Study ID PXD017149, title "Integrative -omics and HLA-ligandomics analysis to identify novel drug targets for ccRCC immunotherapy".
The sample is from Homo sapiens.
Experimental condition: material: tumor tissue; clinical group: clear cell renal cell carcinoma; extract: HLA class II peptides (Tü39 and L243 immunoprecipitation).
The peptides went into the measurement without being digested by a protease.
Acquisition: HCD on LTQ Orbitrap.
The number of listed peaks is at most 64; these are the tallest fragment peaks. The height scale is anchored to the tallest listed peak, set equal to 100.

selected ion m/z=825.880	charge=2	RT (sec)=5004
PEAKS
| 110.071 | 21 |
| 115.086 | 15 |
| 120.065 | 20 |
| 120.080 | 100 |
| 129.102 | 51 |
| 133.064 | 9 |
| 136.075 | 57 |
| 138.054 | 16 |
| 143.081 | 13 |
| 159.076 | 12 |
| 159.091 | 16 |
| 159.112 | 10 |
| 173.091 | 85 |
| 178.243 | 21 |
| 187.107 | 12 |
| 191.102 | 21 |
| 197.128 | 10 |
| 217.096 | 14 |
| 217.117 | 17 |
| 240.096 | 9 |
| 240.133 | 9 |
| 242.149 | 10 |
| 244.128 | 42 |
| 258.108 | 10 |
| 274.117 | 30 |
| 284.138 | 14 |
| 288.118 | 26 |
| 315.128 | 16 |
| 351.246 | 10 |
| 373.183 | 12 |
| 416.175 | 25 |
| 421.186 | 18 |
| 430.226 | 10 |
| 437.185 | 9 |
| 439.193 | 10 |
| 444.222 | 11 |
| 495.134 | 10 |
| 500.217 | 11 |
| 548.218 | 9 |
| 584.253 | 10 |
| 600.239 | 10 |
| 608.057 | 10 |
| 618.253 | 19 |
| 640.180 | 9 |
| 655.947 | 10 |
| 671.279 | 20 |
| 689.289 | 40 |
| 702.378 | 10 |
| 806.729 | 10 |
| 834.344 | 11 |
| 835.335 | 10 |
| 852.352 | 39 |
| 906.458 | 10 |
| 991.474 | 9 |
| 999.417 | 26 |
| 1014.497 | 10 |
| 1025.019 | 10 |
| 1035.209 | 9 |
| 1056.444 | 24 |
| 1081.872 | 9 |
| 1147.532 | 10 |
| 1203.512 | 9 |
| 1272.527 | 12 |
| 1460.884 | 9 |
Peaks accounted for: y1 (120.065) | y2 (191.102) | b2 (159.076) | b3 (288.118) | b4 (416.175) | b6 (618.253) | b7 (689.289) | b8 (852.352) | b9 (999.417) | b10 (1056.444) | b11 (1203.512) | y2-18 (173.091) | y3-18 (244.128) | y5-18 (430.226) | b6-18 (600.239) | b7-18 (671.279) | b8-18 (834.344) | b12-18 (1272.527) | AA-28 internal (115.086) | AA internal (143.081) | SV-28 internal (159.112) | SV internal (187.107) | EQ-18 internal (240.096) | VAA internal (242.149) | EQ internal (258.108) | GEQ internal (315.128) | MAAY internal (437.185) | AYFG internal (439.193) | imm F (120.080) | imm Y (136.075)
Leading candidate: TGEQMAAYFGFSVAAT
Probability: 99%
Formula: C74H107N17O24S
Calculated mass: 1649.7396 Da
From protein: Integrin alpha-V (ITGAV, P06756)
Organism: Homo sapiens
Neutral mass: 1649.745 Da
Stretches of unproven order: T1-G2, M5-A6, S12-A14